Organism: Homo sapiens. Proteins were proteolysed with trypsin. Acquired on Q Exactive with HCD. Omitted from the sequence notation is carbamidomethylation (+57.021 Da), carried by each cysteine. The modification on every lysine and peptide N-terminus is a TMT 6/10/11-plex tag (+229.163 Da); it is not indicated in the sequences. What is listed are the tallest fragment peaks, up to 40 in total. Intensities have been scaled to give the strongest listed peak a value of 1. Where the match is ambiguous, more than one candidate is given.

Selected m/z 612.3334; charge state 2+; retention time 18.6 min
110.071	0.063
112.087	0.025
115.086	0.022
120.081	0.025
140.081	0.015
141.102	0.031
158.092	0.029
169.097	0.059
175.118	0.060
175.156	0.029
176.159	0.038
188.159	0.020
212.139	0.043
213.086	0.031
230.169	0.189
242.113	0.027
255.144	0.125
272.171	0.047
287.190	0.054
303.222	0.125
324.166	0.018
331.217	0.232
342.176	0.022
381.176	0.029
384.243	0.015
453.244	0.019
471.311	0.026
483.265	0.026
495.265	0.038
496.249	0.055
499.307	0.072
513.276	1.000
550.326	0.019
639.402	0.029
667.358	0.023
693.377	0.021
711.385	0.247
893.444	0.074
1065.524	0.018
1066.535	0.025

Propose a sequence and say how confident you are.
TPAPDPGSPR
Confidence: 0.99

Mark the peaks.
513.28 = y5, 711.39 = b5, 331.22 = b1, 230.17 = whole tag, 303.22 = a1, 255.14 = y2-17, 893.44 = y9, 499.31 = b3, 175.12 = y1, 169.10 = internal-PA, 496.25 = y5-17, 272.17 = y2, 495.27 = y5-18, 213.09 = internal-PD, 141.10 = internal-PA-28, 158.09 = y1-17, 381.18 = internal-PAPD, 242.11 = internal-PGS, 471.31 = a3, 112.09 = immonium R-17, 342.18 = y3-17, 693.38 = b5-18

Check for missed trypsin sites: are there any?
Count: 0.